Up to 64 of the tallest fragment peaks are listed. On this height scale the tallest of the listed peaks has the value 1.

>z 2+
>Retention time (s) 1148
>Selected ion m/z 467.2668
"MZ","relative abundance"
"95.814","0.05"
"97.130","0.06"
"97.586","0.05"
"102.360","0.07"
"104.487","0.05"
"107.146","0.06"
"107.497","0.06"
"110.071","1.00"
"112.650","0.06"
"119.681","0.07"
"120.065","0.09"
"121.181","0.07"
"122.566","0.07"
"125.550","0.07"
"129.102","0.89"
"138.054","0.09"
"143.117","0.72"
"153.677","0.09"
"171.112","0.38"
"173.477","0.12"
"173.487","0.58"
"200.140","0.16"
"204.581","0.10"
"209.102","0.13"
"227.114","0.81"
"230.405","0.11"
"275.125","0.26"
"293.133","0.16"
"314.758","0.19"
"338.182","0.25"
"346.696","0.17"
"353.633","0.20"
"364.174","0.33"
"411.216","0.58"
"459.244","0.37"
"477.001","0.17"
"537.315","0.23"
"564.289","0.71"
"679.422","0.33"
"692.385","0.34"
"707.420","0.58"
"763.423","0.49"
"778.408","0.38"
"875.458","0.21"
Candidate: GLAKSIHHA
Assignment confidence: 99%
Mods: none
Monoisotopic mass: 932.5192 Da
Precursor error: -0.2 ppm
Measured neutral mass: 932.519 Da
Labelled peaks:
- 110.071: imm H
- 227.114: y2
- 143.117: a2
- 564.289: y5
- 707.420: b7
- 763.423: y7
- 171.112: b2
- 459.244: y4-H2O
- 692.385: y6
- 679.422: a7
- 364.174: y3
- 275.125: int HH
- 338.182: y6-NH3 2+
- 346.696: y6 2+
- 200.140: int AK
- 209.102: y2-H2O

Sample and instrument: Species sampled: Homo sapiens. Which protease was used? None; the peptides were measured undigested. The spectra were recorded on Orbitrap Fusion.